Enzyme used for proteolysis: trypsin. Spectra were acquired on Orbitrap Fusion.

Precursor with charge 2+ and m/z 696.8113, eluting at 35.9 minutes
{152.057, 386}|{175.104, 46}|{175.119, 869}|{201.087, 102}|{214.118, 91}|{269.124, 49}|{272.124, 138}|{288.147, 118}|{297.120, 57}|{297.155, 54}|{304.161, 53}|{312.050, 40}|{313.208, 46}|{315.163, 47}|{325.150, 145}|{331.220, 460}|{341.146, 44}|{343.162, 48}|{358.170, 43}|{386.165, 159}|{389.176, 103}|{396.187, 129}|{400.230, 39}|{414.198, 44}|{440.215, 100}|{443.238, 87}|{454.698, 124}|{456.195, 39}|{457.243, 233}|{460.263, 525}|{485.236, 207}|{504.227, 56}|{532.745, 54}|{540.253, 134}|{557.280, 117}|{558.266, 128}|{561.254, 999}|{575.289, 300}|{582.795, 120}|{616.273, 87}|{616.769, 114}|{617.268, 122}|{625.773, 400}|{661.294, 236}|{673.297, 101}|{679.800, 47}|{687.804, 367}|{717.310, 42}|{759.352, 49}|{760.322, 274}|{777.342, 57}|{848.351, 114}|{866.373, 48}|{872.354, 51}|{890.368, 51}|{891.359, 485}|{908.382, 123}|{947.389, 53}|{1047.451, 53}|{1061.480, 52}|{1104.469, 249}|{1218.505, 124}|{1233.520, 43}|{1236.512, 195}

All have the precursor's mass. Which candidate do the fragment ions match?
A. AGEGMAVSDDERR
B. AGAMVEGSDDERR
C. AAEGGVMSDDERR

C, peptide AAEGGVMSDDERR.

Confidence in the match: 99%
Ion assignments: y(1) at 175.12, AE internal at 201.09, GGV internal at 214.12, b(3) at 272.12, y(2)-H2O at 313.21, y(2) at 331.22, EGGV internal at 343.16, a(5) at 358.17, b(5) at 386.17, y(6)(2+) at 389.18, y(3)-NH3 at 443.24, y(7)(2+) at 454.70, a(6) at 457.24, y(3) at 460.26, b(6) at 485.24, y(8)(2+) at 504.23, y(9)(2+) at 532.75, y(4)-H2O at 557.28, y(4)-NH3 at 558.27, y(10)(2+) at 561.25, y(4) at 575.29, b(7) at 616.27, y(11)-H2O(2+) at 616.77, y(11)-NH3(2+) at 617.27, y(11)(2+) at 625.77, y(12)(2+) at 661.29, y(5)-NH3 at 673.30, p-H2O(2+) at 687.80, y(6)-NH3 at 760.32, y(6) at 777.34, y(7)-H2O at 890.37, y(7)-NH3 at 891.36, y(7) at 908.38, y(9)-NH3 at 1047.45, y(10)-NH3 at 1104.47, b(12) at 1218.51, y(11)-NH3 at 1233.52